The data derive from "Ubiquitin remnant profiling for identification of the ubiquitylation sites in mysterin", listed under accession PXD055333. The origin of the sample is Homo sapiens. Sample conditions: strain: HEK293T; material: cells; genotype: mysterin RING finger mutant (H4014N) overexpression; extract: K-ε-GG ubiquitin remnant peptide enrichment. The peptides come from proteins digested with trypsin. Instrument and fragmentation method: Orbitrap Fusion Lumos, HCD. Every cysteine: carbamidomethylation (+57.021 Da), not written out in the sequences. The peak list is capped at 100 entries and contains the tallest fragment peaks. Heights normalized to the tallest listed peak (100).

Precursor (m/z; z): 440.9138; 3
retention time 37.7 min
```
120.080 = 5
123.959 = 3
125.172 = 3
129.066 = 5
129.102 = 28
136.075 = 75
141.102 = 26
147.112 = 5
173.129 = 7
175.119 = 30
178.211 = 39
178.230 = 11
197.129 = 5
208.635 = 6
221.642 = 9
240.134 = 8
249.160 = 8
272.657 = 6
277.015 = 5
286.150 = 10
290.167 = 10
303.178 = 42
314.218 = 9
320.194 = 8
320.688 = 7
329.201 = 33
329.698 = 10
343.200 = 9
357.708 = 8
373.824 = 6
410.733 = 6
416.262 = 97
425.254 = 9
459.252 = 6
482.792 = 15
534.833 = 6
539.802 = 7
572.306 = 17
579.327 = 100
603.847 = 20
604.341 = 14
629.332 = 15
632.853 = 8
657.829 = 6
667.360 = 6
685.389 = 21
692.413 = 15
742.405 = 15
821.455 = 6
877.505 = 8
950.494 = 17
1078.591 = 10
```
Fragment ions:
175.119,y1 +R
303.178,y2 +Q
416.262,y3 +L
208.635,y3(2+)
579.327,y4 +Y
290.167,y4(2+)
692.413,y5 +L
821.455,y6 +E
950.494,y7 +E
1078.591,y8 +K
539.802,y8(2+)
629.332,b4
742.405,b5 +L
286.150,y2-NH3
136.075,imm Y
Candidate peptides:
1. K[GG]KEELYLQR (0.55)
2. KK[GG]EELYLQR (0.45)
The peaks do not settle the modification site.
Protein match: Structural maintenance of chromosomes protein 4 (SMC4, Q9NTJ3) | Position in protein: 1098-1106 | Precursor neutral mass: 1319.720 Da